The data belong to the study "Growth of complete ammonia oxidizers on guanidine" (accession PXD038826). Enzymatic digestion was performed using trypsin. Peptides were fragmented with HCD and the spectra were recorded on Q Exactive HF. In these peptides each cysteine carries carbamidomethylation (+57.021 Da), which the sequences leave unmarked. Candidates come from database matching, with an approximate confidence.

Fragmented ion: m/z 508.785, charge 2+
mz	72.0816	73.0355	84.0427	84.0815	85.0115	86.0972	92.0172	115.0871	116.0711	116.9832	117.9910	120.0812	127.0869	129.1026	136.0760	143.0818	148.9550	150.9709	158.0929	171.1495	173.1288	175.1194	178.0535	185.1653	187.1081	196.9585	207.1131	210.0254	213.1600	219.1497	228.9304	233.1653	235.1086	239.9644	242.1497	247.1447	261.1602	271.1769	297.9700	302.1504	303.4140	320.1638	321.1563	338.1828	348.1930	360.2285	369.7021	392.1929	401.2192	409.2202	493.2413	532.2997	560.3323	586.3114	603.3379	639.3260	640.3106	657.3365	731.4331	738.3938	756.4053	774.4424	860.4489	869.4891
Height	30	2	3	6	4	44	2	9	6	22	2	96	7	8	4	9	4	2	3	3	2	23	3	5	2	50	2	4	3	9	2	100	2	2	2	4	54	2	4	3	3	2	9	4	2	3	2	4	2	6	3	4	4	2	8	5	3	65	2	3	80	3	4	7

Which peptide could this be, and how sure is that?
FLVFTAYR 99%

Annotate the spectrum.
mz,ion
72.0816,immonium V
86.0972,immonium L/I
120.0812,immonium F
136.0760,immonium Y
158.0929,y1-NH3
175.1194,y1
185.1653,LV-CO internal
207.1131,AY-CO internal
213.1600,LV internal
219.1497,VF-CO internal
233.1653,a2
235.1086,AY internal
247.1447,VF internal
261.1602,b2
320.1638,y5-H2O^2+
321.1563,y2-NH3
338.1828,y2
348.1930,VFT internal
360.2285,b3
369.7021,y6-H2O^2+
392.1929,y3-NH3
409.2202,y3
493.2413,y4-NH3
639.3260,y5-H2O
640.3106,y5-NH3
657.3365,y5
738.3938,y6-H2O
756.4053,y6
869.4891,y7

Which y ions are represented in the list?
y1, y2, y3, y5, y6 and y7.